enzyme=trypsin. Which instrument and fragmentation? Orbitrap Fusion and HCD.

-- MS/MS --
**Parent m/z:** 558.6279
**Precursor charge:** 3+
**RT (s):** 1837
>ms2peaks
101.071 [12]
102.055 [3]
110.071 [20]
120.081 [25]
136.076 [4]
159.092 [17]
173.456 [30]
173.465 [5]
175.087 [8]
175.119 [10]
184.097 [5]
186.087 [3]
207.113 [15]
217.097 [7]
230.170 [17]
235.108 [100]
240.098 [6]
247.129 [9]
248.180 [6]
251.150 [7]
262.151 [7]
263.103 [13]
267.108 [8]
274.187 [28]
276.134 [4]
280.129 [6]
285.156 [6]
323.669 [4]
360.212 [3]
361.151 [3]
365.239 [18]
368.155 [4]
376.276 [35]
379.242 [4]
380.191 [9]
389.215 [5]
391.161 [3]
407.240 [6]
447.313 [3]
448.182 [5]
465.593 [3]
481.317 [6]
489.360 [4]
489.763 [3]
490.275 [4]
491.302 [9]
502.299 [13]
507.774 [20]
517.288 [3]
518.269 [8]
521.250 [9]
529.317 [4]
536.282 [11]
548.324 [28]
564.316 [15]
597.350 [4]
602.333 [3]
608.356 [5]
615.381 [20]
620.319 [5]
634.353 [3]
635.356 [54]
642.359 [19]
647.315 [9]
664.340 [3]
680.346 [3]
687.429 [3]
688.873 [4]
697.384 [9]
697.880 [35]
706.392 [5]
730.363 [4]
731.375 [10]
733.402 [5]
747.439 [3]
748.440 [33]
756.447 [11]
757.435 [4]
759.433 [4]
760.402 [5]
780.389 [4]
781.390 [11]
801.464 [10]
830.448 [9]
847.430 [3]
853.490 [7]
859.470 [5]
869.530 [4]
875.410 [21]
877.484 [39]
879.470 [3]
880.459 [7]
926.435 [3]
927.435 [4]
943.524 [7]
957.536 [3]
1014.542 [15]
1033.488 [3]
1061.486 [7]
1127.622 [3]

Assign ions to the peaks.
376.276 = y1 +K(tmt) | 491.302 = y2 +D | 548.324 = y3 +G | 635.356 = y4 +S | 748.440 = y5 +L | 877.484 = y6 +E | 1014.542 = y7 +H | 507.774 = y7 2+ | 1127.622 = y8 +L | 564.316 = y8 2+ | 642.359 = y10 2+ +GV | 706.392 = y11 2+ +Q | 263.103 = b2 +DF | 391.161 = b3 +Q | 448.182 = b4 +G | 926.435 = b8 | 859.470 = y6-H2O | 697.384 = y11-H2O 2+ | 697.880 = y11-NH3 2+ | 235.108 = a2 | 186.087 = internal QG | 251.150 = internal LH | 267.108 = internal HE | 276.134 = internal FQ | 285.156 = internal QGV | 380.191 = internal LHE | 407.240 = internal GVLH | 101.071 = immonium Q | 102.055 = immonium E | 110.071 = immonium H | 120.081 = immonium F | 230.170 = intact tag

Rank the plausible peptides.
DFQGVLHELSGDK(tmt) (confidence 99%)

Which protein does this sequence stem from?
Cilia- and flagella-associated protein 58 (CFAP58, Q5T655), residues 22 to 34.

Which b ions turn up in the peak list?
b2, b3, b4 and b8.

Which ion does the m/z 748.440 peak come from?
Peak m/z 748.440 -> y5: the last 5 residues (LSGDK), charge 1+.